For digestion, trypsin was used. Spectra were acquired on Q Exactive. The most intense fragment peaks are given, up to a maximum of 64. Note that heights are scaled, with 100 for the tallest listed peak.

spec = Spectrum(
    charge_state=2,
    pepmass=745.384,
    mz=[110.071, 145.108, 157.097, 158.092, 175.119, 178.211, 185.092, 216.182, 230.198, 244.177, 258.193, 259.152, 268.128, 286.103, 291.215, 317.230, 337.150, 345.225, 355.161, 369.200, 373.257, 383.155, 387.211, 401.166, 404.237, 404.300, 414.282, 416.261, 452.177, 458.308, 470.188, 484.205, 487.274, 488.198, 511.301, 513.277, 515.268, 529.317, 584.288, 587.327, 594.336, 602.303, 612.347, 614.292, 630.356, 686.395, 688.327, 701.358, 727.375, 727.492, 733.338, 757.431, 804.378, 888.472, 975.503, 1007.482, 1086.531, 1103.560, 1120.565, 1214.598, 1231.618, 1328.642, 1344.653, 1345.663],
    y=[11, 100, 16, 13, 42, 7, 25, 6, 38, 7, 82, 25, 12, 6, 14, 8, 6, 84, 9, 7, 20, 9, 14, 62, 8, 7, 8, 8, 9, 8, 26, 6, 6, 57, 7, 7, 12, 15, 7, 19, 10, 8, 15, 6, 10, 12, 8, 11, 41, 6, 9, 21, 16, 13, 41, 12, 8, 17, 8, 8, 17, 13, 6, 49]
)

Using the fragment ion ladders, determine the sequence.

The precursor at m/z 745.384, charge 2+, has a neutral mass of 1488.753 Da.

y series (read from the C-terminus; start 19.018, water plus a proton):
y1 175.119: +156.101 = R
y ion 416.261: +241.142 = possibly L/I + Q
y ion 587.327: +171.066 = possibly G + N
y ion 686.395: +99.068 = V
y ion 757.431: +71.036 = A
y ion 888.472: +131.041 = M
y ion 975.503: +87.031 = S
y ion 1103.560: +128.057 = Q
y ion 1231.618: +128.058 = Q
Subtract the last y ion from the whole peptide (MH+): 258.14 = N with the terminal +144.10

For the b series, read from the N-terminus and start from a proton (1.007):
b1 259.152: +258.145 = N with the terminal +144.10
b2 387.211: +128.059 = Q
b3 515.268: +128.057 = Q
b4 602.303: +87.035 = S
b5 733.338: +131.035 = M
b6 804.378: +71.040 = A

These singly charged ions give only part of the sequence: [iTRAQ4plex]-NQQSMAV[171.066][241.142]R.

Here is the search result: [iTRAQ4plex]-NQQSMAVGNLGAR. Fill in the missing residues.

The gap of 171.066 is GN, calculated 171.064.
The gap of 241.142 is LGA, calculated 241.143.
Total: 1488.759 Da calculated, 1488.753 Da from the precursor.

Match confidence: very strong
Matched peaks:
145.11 → whole tag
158.09 → y1-NH3+
175.12 → y1+
259.15 → b1+
369.20 → b2-H2O+
387.21 → b2+
416.26 → y4+
487.27 → a3+
513.28 → y5-NH3+
515.27 → b3+
584.29 → b4-H2O+
587.33 → y6+
602.30 → b4+
686.40 → y7+
733.34 → b5+
757.43 → y8+
804.38 → b6+
888.47 → y9+
975.50 → y10+
1086.53 → y11-NH3+
1103.56 → y11+
1214.60 → y12-NH3+
1231.62 → y12+